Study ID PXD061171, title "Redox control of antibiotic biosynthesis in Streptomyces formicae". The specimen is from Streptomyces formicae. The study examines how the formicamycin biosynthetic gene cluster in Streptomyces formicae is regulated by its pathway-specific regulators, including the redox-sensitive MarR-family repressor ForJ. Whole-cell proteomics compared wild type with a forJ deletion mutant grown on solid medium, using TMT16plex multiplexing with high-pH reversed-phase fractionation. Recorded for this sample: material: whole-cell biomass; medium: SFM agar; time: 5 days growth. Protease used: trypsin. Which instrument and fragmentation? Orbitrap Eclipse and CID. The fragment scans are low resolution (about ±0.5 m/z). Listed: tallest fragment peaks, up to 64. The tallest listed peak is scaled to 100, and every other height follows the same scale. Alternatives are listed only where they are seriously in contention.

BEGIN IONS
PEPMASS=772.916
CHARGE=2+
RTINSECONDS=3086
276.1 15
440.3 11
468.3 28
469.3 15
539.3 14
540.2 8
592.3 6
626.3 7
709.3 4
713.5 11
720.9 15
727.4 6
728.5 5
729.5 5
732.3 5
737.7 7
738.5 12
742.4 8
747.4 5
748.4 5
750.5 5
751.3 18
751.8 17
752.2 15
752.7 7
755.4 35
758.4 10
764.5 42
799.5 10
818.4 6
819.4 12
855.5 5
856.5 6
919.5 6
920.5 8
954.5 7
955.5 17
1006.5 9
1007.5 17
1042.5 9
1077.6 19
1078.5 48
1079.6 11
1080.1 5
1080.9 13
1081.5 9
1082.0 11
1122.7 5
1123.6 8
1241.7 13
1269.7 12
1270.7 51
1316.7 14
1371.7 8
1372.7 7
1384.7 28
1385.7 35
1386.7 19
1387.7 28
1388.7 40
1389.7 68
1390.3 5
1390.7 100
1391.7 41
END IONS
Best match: [TMTpro]-YASTAGVSVETR (prob. 90%)
Mods: a TMTpro tag on the N-terminus | Formula: C60[13C]7H110N16[15N]2O23 | Theoretical neutral mass: 1543.8167 Da | Intensity explained: 17% | Cleavages seen: 8 of 11 | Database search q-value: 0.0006 | Protein: Isocitrate dehydrogenase [NADP] (KY5_1371c, A0A291Q3V9) | Protein positions: 29-40 | Peptide ends: one end was not made by the enzyme | Stretches of unproven order: S8-E10, T11-R12
Peak identities:
mz,ion
276.1,y2
440.3,a1
468.3,b1
539.3,b2
626.3,b3
709.3,b4-H2O
727.4,b4
747.4,y7
818.4,y8
855.5,b6
919.5,y9
954.5,b7
1006.5,y10
1077.6,y11
1122.7,b9-H2O
1123.6,b9-NH3
1241.7,a10
1269.7,b10